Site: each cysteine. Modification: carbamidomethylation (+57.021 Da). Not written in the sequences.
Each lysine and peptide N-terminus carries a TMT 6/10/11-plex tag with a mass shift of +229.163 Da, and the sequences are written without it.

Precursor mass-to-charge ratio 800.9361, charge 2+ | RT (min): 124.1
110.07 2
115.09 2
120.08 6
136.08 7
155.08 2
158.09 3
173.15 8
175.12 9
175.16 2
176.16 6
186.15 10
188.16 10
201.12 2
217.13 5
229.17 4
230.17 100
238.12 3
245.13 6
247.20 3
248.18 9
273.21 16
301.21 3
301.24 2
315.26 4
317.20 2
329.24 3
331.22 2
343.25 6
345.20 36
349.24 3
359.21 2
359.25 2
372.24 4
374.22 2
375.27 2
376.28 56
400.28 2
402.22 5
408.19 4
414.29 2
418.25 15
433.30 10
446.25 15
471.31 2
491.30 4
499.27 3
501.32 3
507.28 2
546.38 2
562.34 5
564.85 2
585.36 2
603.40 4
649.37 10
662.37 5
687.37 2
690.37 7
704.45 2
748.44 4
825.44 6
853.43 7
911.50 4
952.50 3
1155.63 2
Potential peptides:
1. DTPFYVSADK, probability 99%
PTMs: only the fixed ones; Molecular formula: C68[13C]8H115N13[15N]2O22; Mass error: +1.6 ppm; Intensity explained: 62%; Bond coverage: 8 of 9; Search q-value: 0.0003; Neutral mass: 1599.858 Da; Order not fixed by the main ion series: P3-F4
Assignments: cleaved tag 230.17, y1 376.28, b1 345.20, b2 446.25, a2 418.25, y4 649.37, imm(Y) 136.08, b4 690.37, b5 853.43, imm(F) 120.08, a5 825.44, a4 662.37, y3 562.34, y5 748.44, y6 911.50, y2 491.30, int(PFY) 408.19, b6 952.50, y8 1155.63, y1-NH3 359.25, a1 317.20

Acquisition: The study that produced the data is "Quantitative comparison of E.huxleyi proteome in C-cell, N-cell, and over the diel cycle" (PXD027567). This sample is of Emiliania huxleyi origin. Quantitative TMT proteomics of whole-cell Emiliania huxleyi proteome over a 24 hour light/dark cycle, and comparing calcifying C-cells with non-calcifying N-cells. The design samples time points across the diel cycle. Digest: trypsin. These are HCD spectra acquired on Q Exactive HF.